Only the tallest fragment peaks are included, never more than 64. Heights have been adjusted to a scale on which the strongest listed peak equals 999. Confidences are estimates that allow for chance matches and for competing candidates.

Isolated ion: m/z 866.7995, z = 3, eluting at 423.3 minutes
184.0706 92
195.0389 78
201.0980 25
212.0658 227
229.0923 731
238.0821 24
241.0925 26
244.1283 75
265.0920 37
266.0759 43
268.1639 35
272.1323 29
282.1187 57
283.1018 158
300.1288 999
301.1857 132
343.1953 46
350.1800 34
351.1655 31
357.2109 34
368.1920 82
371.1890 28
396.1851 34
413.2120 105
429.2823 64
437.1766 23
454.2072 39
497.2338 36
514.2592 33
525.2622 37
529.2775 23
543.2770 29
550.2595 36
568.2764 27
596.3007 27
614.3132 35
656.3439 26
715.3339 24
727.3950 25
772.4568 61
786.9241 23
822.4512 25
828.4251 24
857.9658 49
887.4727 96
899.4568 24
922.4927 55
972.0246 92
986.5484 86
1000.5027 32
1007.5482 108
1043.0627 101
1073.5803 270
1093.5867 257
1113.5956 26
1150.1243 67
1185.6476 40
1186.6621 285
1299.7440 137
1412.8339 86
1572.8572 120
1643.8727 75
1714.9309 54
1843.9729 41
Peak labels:
201.0980  a2
212.0658  b2-17
229.0923  b2
244.1283  int TAA
272.1323  a3
282.1187  b3-18
283.1018  b3-17
300.1288  b3
301.1857  y3
343.1953  int TAAV
357.2109  int AITA
371.1890  int AAVE
396.1851  b4-17
413.2120  b4
429.2823  y4
497.2338  b5-17
514.2592  b5
772.4568  y7
822.4512  y15^2
857.9658  y16^2
887.4727  y8
922.4927  y17^2
972.0246  y18^2
986.5484  y9
1007.5482  y19^2
1043.0627  y20^2
1073.5803  y10
1093.5867  y21^2
1150.1243  y22^2
1185.6476  y23^2
1186.6621  y11
1299.7440  y12
1412.8339  y13
1572.8572  y14
1714.9309  y16
1843.9729  y17
Proposed sequence: NNAITAAVEAAC(cam)LILSVDETIKGPK
Confidence: very high, 99%
Also possible: none in contention
Calculated mass: 2597.3735 Da; Precursor error: +1.2 ppm; Share of listed intensity explained: 82%; Backbone bonds with an ion: 19 of 24; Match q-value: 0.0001; From protein: T-complex protein 1 subunit eta (TRIADDRAFT_51102, B3SBX6); Neutral mass: 2597.377 Da; Stretches of unproven order: E19-I21, G23-K25

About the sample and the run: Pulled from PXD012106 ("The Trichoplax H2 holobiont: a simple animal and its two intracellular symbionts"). The sample was obtained from Trichoplax sp. H2. Sample details: material: whole animals. Cleaved with trypsin. Instrument = Q Exactive; fragmentation = HCD.